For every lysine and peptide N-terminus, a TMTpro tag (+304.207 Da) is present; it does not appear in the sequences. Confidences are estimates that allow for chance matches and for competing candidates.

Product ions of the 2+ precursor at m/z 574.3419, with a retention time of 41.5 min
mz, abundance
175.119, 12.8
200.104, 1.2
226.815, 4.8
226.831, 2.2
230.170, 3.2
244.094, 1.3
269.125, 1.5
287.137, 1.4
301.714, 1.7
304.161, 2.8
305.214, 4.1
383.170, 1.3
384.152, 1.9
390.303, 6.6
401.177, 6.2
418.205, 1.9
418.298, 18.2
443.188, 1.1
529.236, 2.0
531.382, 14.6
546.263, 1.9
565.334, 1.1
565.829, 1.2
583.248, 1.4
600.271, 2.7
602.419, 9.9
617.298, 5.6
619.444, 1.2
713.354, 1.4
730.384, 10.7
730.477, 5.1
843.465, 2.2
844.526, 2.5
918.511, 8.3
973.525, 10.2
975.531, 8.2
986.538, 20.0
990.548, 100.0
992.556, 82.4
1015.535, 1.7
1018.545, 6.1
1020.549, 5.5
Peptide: IIAQNER [firm]
Mods: only the fixed ones; Calculated monoisotopic mass: 1146.6682 Da; Error: +0.9 ppm; Intensity explained: 30%; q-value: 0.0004; Protein: Uncharacterized protein (Bd2361, Q6MKM7); Location: 61-67; Taxon: Bdellovibrio bacteriovorus; Neutral mass: 1146.669 Da; Order not shown by the fragments: none
Peak annotations:
175.119  y1
287.137  y2-NH3
304.161  y2
305.214  whole tag
390.303  a1
401.177  y3-NH3
418.205  y3
418.298  b1
443.188  internal AQNE
529.236  y4-NH3
531.382  b2
546.263  y4
565.334  precursor-H2O 2+
565.829  precursor-NH3 2+
600.271  y5-NH3
602.419  b3
617.298  y5
713.354  y6-NH3
730.384  y6
730.477  b4
844.526  b5

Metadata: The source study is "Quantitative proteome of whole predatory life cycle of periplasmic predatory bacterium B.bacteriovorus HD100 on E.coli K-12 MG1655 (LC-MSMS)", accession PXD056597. Organism of origin: Bdellovibrio bacteriovorus HD100. Sample details: strain: HD100 and K-12 MG1655; material: cell pellet; genotype: wild type; medium: Ca/HEPES buffer. The protease here was trypsin. What were the spectra measured on? Orbitrap Fusion Lumos.